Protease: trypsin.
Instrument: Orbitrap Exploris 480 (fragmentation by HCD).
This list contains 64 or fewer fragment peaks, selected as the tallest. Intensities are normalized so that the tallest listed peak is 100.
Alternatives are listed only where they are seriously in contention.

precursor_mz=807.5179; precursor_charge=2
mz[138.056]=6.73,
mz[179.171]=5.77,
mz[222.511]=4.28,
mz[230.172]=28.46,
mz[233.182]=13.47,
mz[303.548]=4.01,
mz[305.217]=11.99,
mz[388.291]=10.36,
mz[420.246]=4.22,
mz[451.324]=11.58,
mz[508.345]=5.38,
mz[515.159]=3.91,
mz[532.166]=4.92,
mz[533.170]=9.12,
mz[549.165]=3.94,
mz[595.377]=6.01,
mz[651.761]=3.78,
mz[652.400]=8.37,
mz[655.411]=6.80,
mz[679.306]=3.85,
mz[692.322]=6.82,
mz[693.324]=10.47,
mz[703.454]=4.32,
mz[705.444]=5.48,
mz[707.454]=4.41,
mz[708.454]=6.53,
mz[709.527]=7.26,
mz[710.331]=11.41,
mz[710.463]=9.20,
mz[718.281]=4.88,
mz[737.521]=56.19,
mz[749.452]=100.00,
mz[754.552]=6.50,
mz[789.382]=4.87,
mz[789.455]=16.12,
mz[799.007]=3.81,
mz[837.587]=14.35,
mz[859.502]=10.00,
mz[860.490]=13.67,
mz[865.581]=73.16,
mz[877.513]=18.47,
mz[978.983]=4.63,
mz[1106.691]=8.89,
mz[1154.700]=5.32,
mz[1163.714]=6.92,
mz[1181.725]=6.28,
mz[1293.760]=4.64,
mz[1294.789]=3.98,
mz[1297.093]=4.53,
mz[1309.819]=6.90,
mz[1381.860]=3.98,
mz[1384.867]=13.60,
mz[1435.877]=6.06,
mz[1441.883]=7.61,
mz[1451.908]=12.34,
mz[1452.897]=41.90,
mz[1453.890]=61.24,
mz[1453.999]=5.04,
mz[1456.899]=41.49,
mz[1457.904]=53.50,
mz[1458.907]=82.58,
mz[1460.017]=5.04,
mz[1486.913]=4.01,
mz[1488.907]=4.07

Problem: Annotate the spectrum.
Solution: intact tag at 305.217; y1+ at 451.324; y2+ at 508.345; y3+ at 595.377; y4+ at 652.400; a1+ at 709.527; b1+ at 737.521; y5+ at 749.452; parent-NH3++ at 799.007; a2+ at 837.587; y6-H2O+ at 859.502; y6-NH3+ at 860.490; b2+ at 865.581; y6+ at 877.513; b5+ at 1106.691; b6+ at 1163.714

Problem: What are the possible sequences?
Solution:
  [TMTpro]-K[TMTpro]QPGSGK[TMTpro] (99%)